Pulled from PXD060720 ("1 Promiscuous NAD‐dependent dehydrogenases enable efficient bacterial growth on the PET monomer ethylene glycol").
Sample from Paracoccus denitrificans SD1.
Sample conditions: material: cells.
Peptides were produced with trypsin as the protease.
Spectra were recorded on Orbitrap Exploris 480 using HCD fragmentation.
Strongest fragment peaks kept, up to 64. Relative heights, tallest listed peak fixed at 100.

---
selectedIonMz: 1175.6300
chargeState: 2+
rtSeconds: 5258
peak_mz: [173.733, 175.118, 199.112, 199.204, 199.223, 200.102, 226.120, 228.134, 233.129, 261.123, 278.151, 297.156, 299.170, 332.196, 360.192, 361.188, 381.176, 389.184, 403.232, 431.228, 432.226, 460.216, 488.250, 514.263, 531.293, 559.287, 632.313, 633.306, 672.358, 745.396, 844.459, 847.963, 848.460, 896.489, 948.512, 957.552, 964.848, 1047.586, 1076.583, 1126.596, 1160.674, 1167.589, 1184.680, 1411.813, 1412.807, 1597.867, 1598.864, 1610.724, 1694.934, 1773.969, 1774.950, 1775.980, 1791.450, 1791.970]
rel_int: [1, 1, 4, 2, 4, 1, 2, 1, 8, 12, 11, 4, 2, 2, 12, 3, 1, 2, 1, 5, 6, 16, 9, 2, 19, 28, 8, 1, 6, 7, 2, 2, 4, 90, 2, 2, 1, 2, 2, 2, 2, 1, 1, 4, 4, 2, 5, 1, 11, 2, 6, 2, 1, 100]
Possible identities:
#1 AGAPYVPPGEGGLNLLVIGGSQGAR (prob. 0.99)
PTMs: none
Chemical formula: C104H168N30O32
Error: +0.6 ppm
Explained intensity: 84%
Bond coverage: 15 of 24
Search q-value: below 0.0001
Protein match: UDP-N-acetylglucosamine--N-acetylmuramyl-(pentapeptide) pyrophosphoryl-undecaprenol N-acetylglucosamine transferase (murG, A1BAL5)
Residues the ladder does not order: A1-A3, G9-E10, G11-L13, N14-L15, G20-S21, Q22-A24
What each peak is:
y19	1791.970
y19²⁺	896.489
b6	559.287
a6	531.293
b5	460.216
int(PY)	261.123
int(PYV)	360.192
y18	1694.934
y7	632.313
int(PY-CO)	233.129
y8	745.396
y19-NH3	1774.950
a5	432.226
y4	431.228
y15+i	1412.807
y15	1411.813
b4	297.156
y18²⁺+i	848.460
y18²⁺	847.963
y17	1597.867
int(GAPY)	389.184
y9	844.459
y19-H2O	1773.969
y10	957.552
b19	1775.980
int(GAP)	226.120
y12	1184.680
int(LN)	228.134
int(PPGE)	381.176
b3	200.102
y1	175.118